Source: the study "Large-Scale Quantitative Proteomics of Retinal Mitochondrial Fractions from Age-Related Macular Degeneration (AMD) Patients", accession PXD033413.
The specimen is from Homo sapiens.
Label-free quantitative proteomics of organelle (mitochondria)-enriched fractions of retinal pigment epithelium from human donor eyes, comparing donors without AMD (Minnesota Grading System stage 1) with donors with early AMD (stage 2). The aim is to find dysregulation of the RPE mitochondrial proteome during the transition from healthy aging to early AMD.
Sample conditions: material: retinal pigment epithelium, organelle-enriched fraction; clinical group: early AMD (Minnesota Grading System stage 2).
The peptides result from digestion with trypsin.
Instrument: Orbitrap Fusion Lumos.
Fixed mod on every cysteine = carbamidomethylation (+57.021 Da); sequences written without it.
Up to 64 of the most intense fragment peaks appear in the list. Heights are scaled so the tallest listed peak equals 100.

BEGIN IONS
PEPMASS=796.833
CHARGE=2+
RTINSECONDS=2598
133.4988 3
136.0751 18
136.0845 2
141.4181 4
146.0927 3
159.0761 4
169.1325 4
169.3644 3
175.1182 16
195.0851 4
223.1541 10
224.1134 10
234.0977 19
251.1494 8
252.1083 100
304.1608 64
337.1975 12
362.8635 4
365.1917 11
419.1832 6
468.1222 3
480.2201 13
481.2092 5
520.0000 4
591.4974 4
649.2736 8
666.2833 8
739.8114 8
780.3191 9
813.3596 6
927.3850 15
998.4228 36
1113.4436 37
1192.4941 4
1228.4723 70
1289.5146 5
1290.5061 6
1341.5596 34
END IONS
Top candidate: GGHIN(+0.98)DAFMTEDER
P(correct): 99%
Share of listed intensity explained: 87%; Cleavages seen: 11 of 13; From protein: Collectrin (CLTRN, Q9HBJ8); Observed mass: 1591.651 Da; Order taken from the database: T10-E11
Annotation: y1 175.1182; internal GH 195.0851; internal HI-CO 223.1541; a3 224.1134; b3-H2O 234.0977; internal HI 251.1494; b3 252.1083; y2 304.1608; a4 337.1975; b4 365.1917; y3 419.1832; b5 480.2201; y5 649.2736; b7 666.2833; y12^2 739.8114; y6 780.3191; y7 927.3850; y8 998.4228; y9 1113.4436; y10 1228.4723; b12 1289.5146; y11 1341.5596